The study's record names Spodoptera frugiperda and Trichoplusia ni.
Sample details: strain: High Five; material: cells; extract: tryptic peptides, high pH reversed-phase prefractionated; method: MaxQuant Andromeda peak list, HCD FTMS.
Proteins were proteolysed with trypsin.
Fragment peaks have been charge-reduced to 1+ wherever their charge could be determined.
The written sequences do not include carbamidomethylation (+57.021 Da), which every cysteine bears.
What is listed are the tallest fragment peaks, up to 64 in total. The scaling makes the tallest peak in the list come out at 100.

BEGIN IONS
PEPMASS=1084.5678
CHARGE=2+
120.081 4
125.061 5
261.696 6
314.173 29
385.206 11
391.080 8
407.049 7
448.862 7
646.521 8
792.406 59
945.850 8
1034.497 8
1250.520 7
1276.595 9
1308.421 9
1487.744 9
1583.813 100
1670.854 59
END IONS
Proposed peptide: LEAAISPPIIEALTQMDAER
Posterior probability: 0.90
Competing matches: none
Modifications: none
Monoisotopic mass: 2167.1195 Da
Error: +0.7 ppm
Share of listed intensity explained: 75%
Bond coverage: 5 of 19
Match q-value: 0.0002
What each peak is:
y9 1034.497
y14 1583.813
y14(2+) 792.406
y15 1670.854
b3 314.173
b4 385.206